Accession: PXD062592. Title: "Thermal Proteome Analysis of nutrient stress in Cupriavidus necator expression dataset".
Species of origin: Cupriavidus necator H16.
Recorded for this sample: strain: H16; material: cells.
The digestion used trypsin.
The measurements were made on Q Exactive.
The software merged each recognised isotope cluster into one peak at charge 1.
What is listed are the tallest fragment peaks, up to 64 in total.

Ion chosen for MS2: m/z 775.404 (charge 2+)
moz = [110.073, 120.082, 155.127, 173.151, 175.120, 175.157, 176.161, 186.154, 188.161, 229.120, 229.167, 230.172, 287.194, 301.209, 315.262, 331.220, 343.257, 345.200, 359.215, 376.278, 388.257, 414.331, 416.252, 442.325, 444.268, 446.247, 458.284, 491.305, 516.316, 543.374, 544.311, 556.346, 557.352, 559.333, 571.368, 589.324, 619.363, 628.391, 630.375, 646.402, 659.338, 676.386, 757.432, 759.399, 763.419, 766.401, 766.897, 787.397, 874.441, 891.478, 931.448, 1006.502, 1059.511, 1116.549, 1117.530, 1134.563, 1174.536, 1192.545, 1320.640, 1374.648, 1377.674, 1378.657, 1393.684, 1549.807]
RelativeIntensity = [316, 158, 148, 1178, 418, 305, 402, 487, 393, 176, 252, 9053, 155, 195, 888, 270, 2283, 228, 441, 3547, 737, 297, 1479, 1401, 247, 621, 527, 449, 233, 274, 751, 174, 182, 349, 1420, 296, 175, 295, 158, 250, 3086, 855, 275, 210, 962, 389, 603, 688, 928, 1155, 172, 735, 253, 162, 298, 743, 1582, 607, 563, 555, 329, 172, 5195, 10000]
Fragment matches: {"cleaved tag": 230.172, "y1+": 376.278, "a1+": 388.257, "b1+": 416.252, "y6++": 446.247, "y2+": 491.305, "a2+": 516.316, "b2+": 544.311, "y3+": 619.363, "b3+": 659.338, "y4+": 676.386, "a4+": 759.399, "y5+": 763.419, "precursor-H2O++": 766.401, "precursor-NH3++": 766.897, "b4+": 787.397, "y6+": 891.478, "b6+": 931.448, "y7+": 1006.502, "b7+": 1059.511, "y8-H2O+": 1116.549, "y8-NH3+": 1117.530, "y8+": 1134.563, "b8+": 1174.536, "precursor+": 1549.807}
Leading candidate: (+229.16)-WQDQSGQDK(+229.16), 99%
Formula: C61[13C]8H106N16[15N]2O22
Theoretical neutral mass: 1548.7938 Da
Matched intensity: 63%
Bonds covered: 8 of 8
Protein: Single-stranded DNA-binding protein (ssb, P59927)
Species: Cupriavidus necator